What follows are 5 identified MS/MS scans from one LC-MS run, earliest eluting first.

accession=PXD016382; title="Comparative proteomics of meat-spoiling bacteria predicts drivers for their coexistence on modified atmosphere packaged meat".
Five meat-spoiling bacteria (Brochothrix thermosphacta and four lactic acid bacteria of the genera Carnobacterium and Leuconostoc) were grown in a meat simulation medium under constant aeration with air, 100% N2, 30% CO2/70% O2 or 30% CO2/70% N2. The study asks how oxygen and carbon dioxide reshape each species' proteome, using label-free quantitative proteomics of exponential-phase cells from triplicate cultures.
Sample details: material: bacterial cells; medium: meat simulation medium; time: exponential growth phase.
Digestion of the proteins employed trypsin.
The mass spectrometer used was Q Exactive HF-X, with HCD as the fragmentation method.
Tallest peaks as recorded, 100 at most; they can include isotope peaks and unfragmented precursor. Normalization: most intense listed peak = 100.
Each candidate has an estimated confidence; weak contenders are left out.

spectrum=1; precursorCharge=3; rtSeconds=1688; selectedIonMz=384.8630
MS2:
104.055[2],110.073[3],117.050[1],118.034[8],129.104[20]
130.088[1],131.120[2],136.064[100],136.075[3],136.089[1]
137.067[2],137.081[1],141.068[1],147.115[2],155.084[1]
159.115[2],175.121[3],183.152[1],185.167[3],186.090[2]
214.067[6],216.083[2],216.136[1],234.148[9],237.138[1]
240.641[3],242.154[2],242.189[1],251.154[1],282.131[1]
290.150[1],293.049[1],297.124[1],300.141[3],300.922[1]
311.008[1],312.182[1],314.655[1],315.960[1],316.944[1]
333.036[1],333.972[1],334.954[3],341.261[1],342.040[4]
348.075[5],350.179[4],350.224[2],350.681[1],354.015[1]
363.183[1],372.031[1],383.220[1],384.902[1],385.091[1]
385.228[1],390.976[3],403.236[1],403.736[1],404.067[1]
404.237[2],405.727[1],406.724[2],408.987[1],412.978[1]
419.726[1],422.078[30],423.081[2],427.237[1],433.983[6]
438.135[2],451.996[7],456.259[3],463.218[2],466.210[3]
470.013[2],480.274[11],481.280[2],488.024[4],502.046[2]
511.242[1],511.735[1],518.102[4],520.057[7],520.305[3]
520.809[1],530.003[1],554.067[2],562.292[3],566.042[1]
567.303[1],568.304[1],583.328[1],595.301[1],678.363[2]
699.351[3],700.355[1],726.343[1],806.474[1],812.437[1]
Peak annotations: 175.121 y1; 312.182 y2; 383.220 y3; 480.274 y4; 240.641 y4++; 595.301 y5; 726.343 y6; 242.154 b2; 427.237 b4; 511.242 y9-H2O++; 511.735 y9-NH3++; 104.055 imm(M); 110.073 imm(H); 481.280 y4 M+1
Peptide: IQANMDPAHR
Posterior probability: 0.90
Precursor error: +14.4 ppm
Explained intensity: 9%
Cleavages seen: 7 of 9
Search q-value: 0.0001
Residues the ladder does not order: I1-Q2, A3-N4

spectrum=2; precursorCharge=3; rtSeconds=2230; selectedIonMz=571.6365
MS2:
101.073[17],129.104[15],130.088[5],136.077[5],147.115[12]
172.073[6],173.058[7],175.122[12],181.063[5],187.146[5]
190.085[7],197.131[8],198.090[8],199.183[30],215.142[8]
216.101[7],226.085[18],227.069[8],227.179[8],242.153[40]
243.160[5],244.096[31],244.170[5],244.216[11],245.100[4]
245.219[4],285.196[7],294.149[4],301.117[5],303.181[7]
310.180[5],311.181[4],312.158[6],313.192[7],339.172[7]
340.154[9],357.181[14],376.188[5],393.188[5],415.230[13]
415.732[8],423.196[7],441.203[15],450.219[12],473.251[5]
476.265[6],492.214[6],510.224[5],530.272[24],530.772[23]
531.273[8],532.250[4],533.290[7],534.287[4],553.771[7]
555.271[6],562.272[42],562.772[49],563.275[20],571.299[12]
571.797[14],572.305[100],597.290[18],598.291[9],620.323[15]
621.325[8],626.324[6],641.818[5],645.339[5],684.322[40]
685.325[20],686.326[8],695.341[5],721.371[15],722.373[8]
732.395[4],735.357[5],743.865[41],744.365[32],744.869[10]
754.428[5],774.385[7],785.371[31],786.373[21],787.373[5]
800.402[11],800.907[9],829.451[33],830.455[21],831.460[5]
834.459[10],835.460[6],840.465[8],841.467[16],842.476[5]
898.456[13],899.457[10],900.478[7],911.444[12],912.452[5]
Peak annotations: 175.122 y1; 532.250 y4; 645.339 y5; 774.385 y6; 911.444 y7; 641.818 y10++; 743.865 y12++; 800.402 y13++; 227.179 b2; 735.357 y12-NH3++; 199.183 a2; 744.365 y12++ M+1; 744.869 y12++ M+2; 800.907 y13++ M+1; 912.452 y7 M+1
Peptide: LLGFNEKHEINNER
Posterior probability: 0.90
Precursor error: +13.7 ppm
Explained intensity: 15%
Cleavages seen: 8 of 13
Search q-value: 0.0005
Residues the ladder does not order: G3-F4, N5-K7, N11-E13
Looks chimeric with: QDLTSFM[Oxidation]QR (2+, m/z 571.28): 244.096 b2; 303.181 y2; 357.181 b3; 450.219 y3; 597.290 y4; 684.322 y5; 785.371 y6; 898.456 y7

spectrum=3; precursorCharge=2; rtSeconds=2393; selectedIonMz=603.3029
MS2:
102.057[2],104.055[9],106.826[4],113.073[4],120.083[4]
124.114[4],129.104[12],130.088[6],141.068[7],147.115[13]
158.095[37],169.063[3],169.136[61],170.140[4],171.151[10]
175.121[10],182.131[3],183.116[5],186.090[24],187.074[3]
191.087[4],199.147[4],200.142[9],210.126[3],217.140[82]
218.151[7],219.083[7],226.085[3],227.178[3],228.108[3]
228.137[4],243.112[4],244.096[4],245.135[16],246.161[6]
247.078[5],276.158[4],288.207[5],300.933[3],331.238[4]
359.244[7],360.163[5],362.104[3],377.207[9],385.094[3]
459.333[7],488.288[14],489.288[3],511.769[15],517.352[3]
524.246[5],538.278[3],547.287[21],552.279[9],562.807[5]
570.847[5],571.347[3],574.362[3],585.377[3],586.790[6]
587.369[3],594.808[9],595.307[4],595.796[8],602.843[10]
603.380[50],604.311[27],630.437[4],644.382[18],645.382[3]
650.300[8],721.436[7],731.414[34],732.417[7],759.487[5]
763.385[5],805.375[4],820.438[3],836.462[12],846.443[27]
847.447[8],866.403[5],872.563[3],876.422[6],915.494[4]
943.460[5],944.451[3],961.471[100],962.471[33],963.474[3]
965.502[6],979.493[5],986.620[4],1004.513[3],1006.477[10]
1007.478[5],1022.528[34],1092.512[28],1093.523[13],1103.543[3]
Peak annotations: 175.121 y1; 246.161 y2; 359.244 y3; 488.288 y4; 644.382 y6; 731.414 y7; 846.443 y8; 961.471 y9; 1092.512 y10; 245.135 b2; 360.163 b3; 158.095 y1-NH3; 943.460 y9-H2O; 944.451 y9-NH3; 217.140 a2; 219.083 int MD-CO; 247.078 int MD; 362.104 int MDD; 102.057 imm(E); 104.055 imm(M); 489.288 y4 M+1; 645.382 y6 M+1; 732.417 y7 M+1; 847.447 y8 M+1; 962.471 y9 M+1; 963.474 y9 M+2; 1093.523 y10 M+1
Peptide: IMDDSGVEIAR
Posterior probability: 0.99
Precursor error: +12.8 ppm
Explained intensity: 46%
Cleavages seen: 9 of 10
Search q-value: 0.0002
Residues the ladder does not order: G6-V7

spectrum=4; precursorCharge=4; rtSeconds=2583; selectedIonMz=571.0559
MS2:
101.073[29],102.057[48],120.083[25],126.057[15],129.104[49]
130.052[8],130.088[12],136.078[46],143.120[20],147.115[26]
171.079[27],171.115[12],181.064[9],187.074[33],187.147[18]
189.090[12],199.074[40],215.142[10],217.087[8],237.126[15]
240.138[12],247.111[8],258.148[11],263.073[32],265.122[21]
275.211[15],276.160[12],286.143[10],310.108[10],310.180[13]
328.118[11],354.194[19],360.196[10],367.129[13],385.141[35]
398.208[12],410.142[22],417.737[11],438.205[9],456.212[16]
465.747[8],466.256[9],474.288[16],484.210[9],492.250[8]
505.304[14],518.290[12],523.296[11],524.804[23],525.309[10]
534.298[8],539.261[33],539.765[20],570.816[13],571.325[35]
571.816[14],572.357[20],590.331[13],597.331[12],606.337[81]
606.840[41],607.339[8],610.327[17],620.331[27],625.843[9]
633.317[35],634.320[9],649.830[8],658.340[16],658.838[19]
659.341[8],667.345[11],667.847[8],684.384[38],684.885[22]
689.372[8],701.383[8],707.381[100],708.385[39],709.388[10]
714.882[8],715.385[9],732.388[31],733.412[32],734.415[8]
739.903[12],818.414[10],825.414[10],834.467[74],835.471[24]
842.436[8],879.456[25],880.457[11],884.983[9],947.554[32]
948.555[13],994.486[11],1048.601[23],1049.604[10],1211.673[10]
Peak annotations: 147.115 y1; 310.180 y2; 523.296 y5; 610.327 y6; 707.381 y7; 354.194 y7++; 842.436 b7; 667.345 b11++; 129.104 y1-H2O; 130.088 y1-NH3; 689.372 y7-H2O; 818.414 y8-NH3; 466.256 y9-NH3++; 825.414 b7-NH3; 658.340 b11-H2O++; 714.882 b12-H2O++; 101.073 a1; 398.208 int PSGGV; 492.250 int KEFS; 102.057 imm(E); 120.083 imm(F); 136.078 imm(Y); 658.838 b11-H2O++ M+1; 659.341 b11-H2O++ M+2; 667.847 b11++ M+1; 708.385 y7 M+1; 709.388 y7 M+2; 715.385 b12-H2O++ M+1
Peptide: QLKEDEVKEFSIQPSGGVYK
Posterior probability: 0.90
Precursor error: +13.4 ppm
Explained intensity: 30%
Cleavages seen: 7 of 19
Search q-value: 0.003
Residues the ladder does not order: Q1-V7, K8-S11, I12-Q13, G16-V18

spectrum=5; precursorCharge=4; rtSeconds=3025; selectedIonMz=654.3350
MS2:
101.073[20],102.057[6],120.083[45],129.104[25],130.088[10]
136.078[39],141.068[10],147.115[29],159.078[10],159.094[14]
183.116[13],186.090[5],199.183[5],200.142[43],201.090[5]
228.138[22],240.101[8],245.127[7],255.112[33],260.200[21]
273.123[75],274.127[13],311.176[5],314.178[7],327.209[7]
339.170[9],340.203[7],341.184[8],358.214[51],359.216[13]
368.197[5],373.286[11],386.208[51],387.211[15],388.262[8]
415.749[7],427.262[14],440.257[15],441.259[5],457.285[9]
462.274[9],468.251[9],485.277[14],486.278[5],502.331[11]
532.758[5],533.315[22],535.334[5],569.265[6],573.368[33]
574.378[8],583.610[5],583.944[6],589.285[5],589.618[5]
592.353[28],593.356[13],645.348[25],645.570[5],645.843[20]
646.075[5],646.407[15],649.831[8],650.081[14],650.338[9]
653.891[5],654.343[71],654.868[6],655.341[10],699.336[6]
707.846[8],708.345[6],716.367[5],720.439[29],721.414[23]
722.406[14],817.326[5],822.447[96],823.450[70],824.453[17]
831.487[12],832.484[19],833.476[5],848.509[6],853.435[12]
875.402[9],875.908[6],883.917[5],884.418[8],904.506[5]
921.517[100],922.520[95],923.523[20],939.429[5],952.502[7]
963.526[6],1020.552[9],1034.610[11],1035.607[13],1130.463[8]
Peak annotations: 147.115 y1; 260.200 y2; 373.286 y3; 502.331 y4; 573.368 y5; 720.439 y6; 963.526 y8; 1020.552 y9; 228.138 b2; 883.917 b15++; 129.104 y1-H2O; 130.088 y1-NH3; 415.749 y7-H2O++; 569.265 b5-NH3; 707.846 b12-NH3++; 875.402 b15-NH3++; 939.429 b16-NH3++; 101.073 a1; 200.142 a2; 649.831 parent-H2O++++; 650.081 parent-NH3++++; 314.178 int AEL; 427.262 int AELL; 102.057 imm(E); 120.083 imm(F); 136.078 imm(Y); 650.338 parent-NH3++++ M+1; 708.345 b12-NH3++ M+1; 875.908 b15-NH3++ M+1; 884.418 b15++ M+1
Peptide: QVDKDFNAQKEQYGDQFAELLK
Posterior probability: 0.99
Precursor error: +15.2 ppm
Explained intensity: 27%
Cleavages seen: 10 of 21
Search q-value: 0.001
Residues the ladder does not order: Q1-V2, D3-Y13
Looks chimeric with: GTNIVTEGFQLK (2+, m/z 653.86): 159.078 b2; 273.123 b3; 386.208 b4; 388.262 y3; 485.277 b5; 535.334 y4; 592.353 y5; 822.447 y7; 921.517 y8; 1034.610 y9